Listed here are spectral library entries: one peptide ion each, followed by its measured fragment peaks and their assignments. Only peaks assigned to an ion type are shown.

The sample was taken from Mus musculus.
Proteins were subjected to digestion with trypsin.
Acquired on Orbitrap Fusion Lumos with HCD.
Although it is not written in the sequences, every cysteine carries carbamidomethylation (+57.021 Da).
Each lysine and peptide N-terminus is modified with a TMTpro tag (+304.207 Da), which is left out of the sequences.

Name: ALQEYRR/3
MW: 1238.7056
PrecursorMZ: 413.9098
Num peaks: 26
101.071 115 Imm-Q
112.087 181 Imm-R-NH3
136.076 238 Imm-Y
157.108 62 y1-H2O
158.092 100 y1-NH3
175.119 924 y1
239.132 73 y3-NH3^2+
242.150 72 internal LQ
247.645 436 y3^2+
305.215 309 cleaved tag
314.193 92 y2-NH3
348.257 206 a1
376.252 999 b1
432.737 76 y6^2+
477.257 223 y3-NH3
489.336 294 b2
494.285 78 y3
577.272 65 internal QEYR
606.300 312 y4-NH3
617.395 104 b3
623.326 63 y4
734.359 358 y5-NH3
746.442 60 b4
751.386 77 y5
847.443 326 y6-NH3
864.467 93 y6
Est. probability: 0.99

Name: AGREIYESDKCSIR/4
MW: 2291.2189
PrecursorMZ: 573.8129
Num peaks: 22
136.076 279 Imm-Y
158.093 138 y1-NH3
175.119 999 y1
295.191 334 b3^2+
305.216 174 cleaved tag
359.713 207 b4^2+
484.288 853 y5^2+
497.786 228 b6^2+
562.308 329 b7^2+
569.311 170 parent-H2O^4+
569.559 175 parent-NH3^4+
585.317 348 y7^2+
586.660 297 b10^3+
640.004 177 b11^3+
640.339 252 b11^3+ isotope
649.839 227 y8^2+
663.339 883 b9^2+
669.017 292 b12^3+
701.391 577 b4-NH3
731.372 637 y9^2+
814.474 193 b5-NH3
852.431 257 y11^2+
Est. probability: 0.99